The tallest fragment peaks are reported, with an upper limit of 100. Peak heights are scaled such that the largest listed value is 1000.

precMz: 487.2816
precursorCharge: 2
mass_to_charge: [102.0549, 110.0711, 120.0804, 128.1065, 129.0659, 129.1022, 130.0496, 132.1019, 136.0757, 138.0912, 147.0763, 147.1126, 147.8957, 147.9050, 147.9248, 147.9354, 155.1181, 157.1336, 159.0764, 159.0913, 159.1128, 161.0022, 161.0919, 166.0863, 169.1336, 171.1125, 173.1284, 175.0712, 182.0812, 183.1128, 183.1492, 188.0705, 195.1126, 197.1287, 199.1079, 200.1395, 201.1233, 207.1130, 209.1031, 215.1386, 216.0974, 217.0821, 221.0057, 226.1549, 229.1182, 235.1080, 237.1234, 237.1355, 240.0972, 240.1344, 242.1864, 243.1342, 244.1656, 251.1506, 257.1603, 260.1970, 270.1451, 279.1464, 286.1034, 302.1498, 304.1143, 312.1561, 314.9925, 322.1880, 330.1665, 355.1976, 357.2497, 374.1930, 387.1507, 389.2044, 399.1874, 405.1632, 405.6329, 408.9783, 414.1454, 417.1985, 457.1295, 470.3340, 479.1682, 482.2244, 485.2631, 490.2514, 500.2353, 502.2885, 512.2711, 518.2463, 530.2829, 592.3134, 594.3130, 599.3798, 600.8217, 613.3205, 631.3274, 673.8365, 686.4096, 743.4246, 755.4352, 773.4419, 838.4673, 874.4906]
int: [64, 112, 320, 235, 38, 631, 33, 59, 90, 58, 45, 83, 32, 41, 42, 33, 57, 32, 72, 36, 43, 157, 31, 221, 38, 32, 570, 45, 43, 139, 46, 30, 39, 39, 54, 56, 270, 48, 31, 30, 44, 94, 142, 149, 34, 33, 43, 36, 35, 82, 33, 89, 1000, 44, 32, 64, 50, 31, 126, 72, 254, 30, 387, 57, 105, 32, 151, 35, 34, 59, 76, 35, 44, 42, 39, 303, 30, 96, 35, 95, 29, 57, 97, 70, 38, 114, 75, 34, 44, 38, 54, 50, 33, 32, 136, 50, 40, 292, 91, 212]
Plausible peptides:
- VTSSELLPK (0.99)
Modifications: none | Chemical formula: C43H76N10O15 | Precursor error: -0.5 ppm | Bond coverage: 8 of 8 | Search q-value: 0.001 | Protein match: long-chain-fatty-acid--CoA ligase (acs-4, Q20121) | Organism: Caenorhabditis elegans | Measured neutral mass: 972.549 Da | Peptide ends: one end was not made by the enzyme | Order not shown by the fragments: none
Explained peaks:
mz,ion
147.1126,y1
244.1656,y2
357.2497,y3
470.3340,y4
599.3798,y5
686.4096,y6
773.4419,y7
874.4906,y8
201.1233,b2
129.1022,y1-H2O
226.1549,y2-H2O
755.4352,y7-H2O
183.1128,b2-H2O
270.1451,b3-H2O
173.1284,a2
286.1034,internal SSE-H2O
304.1143,internal SSE
312.1561,internal SEL-H2O
330.1665,internal SEL
405.1632,internal TSSE
417.1985,internal SSEL
102.0549,imm E

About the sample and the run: The sample was sourced from Caenorhabditis elegans. The sample: strain: syp-4::ha(ie29); gfp::cosa-1(meIs8); genotype: HA-tagged SYP-4, GFP-tagged COSA-1; material: meiotic nuclei from germline; time: young adult (48 hours after L1); medium: peptone-enriched nematode growth medium with E. coli OP50; treatment: bait: anti-HA antibody (SYP-4::HA); extract: anti-HA immunoprecipitation, in-gel digestion. Cleaved with chymotrypsin.